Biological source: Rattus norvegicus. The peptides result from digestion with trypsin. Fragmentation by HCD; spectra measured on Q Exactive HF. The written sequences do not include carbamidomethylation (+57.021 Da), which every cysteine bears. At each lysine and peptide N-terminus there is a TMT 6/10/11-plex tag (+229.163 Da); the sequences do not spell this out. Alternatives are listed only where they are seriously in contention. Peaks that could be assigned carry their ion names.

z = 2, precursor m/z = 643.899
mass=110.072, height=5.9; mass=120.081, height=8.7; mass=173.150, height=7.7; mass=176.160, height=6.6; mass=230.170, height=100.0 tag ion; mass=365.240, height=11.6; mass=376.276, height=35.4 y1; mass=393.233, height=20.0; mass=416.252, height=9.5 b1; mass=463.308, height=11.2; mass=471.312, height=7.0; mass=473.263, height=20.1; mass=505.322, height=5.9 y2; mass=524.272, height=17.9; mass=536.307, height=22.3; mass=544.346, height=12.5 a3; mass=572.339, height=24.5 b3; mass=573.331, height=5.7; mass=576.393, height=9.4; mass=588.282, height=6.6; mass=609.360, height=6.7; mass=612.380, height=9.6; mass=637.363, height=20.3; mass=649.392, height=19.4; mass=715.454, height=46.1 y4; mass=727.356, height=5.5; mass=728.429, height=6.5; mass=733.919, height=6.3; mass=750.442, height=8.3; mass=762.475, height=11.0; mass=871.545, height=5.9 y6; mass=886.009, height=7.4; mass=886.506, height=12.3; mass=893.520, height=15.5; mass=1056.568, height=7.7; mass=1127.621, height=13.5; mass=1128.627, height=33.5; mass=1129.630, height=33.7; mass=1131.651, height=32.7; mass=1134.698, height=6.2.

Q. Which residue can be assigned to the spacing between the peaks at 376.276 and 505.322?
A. It works out to 129.046, which fits glutamate (E) (residue mass 129.043).

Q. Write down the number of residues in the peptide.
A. 7 residues in total.

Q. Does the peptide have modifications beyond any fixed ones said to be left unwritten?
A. The answer is no.

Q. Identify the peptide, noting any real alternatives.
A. {"WGVPIEK": "confident, 99%"}

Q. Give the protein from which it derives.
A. DNA topoisomerase 1 (Top1, Q9WUL0), residues 738 to 744.